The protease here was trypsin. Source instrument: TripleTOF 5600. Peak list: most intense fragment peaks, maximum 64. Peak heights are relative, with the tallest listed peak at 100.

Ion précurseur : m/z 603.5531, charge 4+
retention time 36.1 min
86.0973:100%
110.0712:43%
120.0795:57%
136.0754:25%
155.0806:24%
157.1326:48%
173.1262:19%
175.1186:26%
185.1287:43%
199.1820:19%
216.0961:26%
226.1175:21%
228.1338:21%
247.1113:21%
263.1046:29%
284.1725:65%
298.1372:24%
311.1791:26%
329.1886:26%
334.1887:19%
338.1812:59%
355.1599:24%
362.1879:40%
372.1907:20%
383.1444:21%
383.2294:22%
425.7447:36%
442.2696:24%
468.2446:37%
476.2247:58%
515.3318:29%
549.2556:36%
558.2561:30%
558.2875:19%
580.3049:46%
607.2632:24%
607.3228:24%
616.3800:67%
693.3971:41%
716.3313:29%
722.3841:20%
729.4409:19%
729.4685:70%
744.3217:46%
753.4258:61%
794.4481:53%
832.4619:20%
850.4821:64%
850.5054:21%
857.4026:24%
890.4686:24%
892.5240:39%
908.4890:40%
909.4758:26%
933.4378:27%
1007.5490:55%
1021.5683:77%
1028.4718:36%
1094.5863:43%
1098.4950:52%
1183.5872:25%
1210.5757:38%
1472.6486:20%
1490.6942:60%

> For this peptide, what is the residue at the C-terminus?
K, lysine.

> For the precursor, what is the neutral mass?
Neutral mass = 4 × (m/z − 1.00728) = 2410.183 Da.

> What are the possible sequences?
#1 [Gln->pyro-Glu]-QIHNMHIGNSLFDAPGAEIVHK - 99%

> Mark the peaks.
  284.1725 y2
  383.2294 y3
  753.4258 y7
  850.4821 y8
  425.7447 y8^2
  1183.5872 y11
  362.1879 b3
  476.2247 b4
  607.2632 b5
  744.3217 b6
  857.4026 b7
  1028.4718 b9
  558.2561 b10^2
  1490.6942 b13
  832.4619 y8-H2O
  1098.4950 b10-NH3
  549.2556 b10-H2O^2
  1210.5757 b11-H2O
  1472.6486 b13-H2O
  334.1887 a3
  716.3313 a6
  155.0806 int(PG)
  226.1175 int(APG)
  263.1046 int(FD)
  355.1599 int(PGAE)
  372.1907 int(IGNS)
  383.1444 int(HNM)
  468.2446 int(PGAEI)
  86.0973 immonium L/I
  110.0712 immonium H
  120.0795 immonium F

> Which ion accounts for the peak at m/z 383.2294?
It is y3 at m/z 383.2294: the last 3 residues (VHK), charge 1+.